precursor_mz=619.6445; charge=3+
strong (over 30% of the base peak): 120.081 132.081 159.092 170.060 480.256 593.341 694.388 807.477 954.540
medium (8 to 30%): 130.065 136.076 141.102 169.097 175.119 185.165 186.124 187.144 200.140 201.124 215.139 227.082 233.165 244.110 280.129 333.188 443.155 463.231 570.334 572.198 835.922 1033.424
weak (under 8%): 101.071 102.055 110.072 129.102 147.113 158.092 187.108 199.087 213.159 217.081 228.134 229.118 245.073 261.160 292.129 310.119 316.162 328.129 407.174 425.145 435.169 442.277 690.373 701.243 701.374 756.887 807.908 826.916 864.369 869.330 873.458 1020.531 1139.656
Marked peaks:
  175.12 y1
  333.19 y3
  480.26 y4
  593.34 y5
  694.39 y6
  807.48 y7
  954.54 y8
  1139.66 y9
  570.33 y9++
  756.89 y12++
  835.92 y14++
  244.11 b2
  158.09 y1-NH3
  316.16 y3-NH3
  463.23 y4-NH3
  690.37 y11-H2O++
  826.92 y14-H2O++
  1033.42 b8-NH3
  187.14 int. IT-CO
  215.14 int. IT
  217.08 int. TD
  233.17 int. FI-CO
  261.16 int. FI
  102.06 immonium E
  120.08 immonium F
  159.09 immonium W
Candidate peptides:
- WGTDEEK[+57.0215]FITIFGTR [strong, 90%]
Chemical formula: C85H125N21O26 | Bond coverage: 11 of 14 | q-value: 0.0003 | Observed mass: 1855.912 Da | Order taken from the database: D4-E6, G13-T14

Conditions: The study covers Homo sapiens and Mus musculus. Sample details: strain: 4T1 (breast cancer cell line); material: exosomes from cell culture supernatant; extract: sequential ultracentrifugation, tryptic digest. Proteins were digested with trypsin. Fragmentation used: HCD.